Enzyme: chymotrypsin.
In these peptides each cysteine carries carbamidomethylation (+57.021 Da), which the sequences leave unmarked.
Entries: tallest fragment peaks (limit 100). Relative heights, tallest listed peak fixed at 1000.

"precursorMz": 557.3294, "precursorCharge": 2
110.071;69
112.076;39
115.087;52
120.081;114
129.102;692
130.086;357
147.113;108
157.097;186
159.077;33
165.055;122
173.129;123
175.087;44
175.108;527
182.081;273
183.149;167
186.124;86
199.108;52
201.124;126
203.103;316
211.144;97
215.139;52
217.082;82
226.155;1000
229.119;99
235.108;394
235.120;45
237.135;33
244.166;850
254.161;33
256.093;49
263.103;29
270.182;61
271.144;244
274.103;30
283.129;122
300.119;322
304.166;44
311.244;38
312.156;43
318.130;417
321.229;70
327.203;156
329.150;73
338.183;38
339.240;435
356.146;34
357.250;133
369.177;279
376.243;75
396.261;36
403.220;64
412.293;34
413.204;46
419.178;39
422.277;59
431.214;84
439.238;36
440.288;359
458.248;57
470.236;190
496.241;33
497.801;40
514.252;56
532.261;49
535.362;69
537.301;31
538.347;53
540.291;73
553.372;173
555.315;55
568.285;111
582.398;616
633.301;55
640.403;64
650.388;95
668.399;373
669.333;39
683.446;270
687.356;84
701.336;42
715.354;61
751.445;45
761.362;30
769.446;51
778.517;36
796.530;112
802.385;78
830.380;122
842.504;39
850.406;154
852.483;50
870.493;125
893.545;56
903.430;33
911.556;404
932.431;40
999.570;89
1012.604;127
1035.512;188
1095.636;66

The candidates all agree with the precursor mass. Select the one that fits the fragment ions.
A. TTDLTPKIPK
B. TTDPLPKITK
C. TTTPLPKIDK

A - TTDLTPKIPK. In terms of matched b and y ions, the counts are 13 for A, 6 for B and 4 for C.

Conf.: confident, 99%
Annotation: y1 at 147.113 | y2 at 244.166 | y3 at 357.250 | y5 at 582.398 | y6 at 683.446 | y7 at 796.530 | y8 at 911.556 | y9 at 1012.604 | b2 at 203.103 | b3 at 318.130 | b4 at 431.214 | b5 at 532.261 | b8 at 870.493 | y1-18 at 129.102 | y1-17 at 130.086 | y2-18 at 226.155 | y3-18 at 339.240 | y7-18 at 778.517 | y8-18 at 893.545 | y9-18^2 at 497.801 | b3-18 at 300.119 | b4-18 at 413.204 | b5-18 at 514.252 | b8-18 at 852.483 | a2 at 175.108 | a4 at 403.220 | a8 at 842.504 | TPK internal at 327.203 | LTPK internal at 440.288